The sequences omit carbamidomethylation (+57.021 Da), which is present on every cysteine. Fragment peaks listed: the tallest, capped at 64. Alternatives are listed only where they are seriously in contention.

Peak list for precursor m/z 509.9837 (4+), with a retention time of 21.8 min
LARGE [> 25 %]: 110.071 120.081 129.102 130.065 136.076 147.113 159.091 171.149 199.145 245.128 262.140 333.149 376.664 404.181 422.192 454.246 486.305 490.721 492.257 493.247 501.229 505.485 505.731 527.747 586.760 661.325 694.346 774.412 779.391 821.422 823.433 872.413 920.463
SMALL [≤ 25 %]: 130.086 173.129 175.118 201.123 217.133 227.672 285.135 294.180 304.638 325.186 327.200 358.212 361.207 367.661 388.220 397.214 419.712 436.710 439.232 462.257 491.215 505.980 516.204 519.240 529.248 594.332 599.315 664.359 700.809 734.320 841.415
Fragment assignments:
147.113	y_1
262.140	y_2
361.207	y_3
462.257	y_4
599.315	y_5
872.413	y_8
436.710	y_8 2+
529.248	y_10 2+
586.760	y_11 2+
285.135	b_2
422.192	b_3
304.638	b_4 2+
333.149	b_5 2+
376.664	b_6 2+
490.721	b_8 2+
519.240	b_9 2+
129.102	y_1-H2O
130.086	y_1-NH3
404.181	b_3-H2O
734.320	b_6-H2O
367.661	b_6-H2O 2+
505.485	p-H2O 4+
505.731	p-NH3 4+
173.129	SL-CO internal
201.123	SL internal
110.071	immonium H
120.081	immonium F
159.091	immonium W
505.980	p-NH3 4+ isotope
Match: HFHWGSLDGQGSEHTVDK
Confidence in the match: 99%
Modified residues: none
Formula: C89H125N27O29
Calculated mass: 2035.9137 Da
Precursor mass error: -3.9 ppm
Bond coverage: 14 of 17
Source protein: Carbonic anhydrase 2 (CA2, P00918)
Taxon: Homo sapiens
Neutral mass: 2035.906 Da
Cleavage: one end was not made by the enzyme
Residues the ladder does not order: H1-F2, G11-E13

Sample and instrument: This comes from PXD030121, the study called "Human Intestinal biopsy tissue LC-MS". Organism(s): Homo sapiens. Sample details: material: colon biopsy tissue; clinical group: severe ulcerative colitis; treatment: none (no infliximab history). Enzyme used for proteolysis: trypsin. The measurements used Orbitrap Exploris 480 as the mass spectrometer and HCD for fragmentation.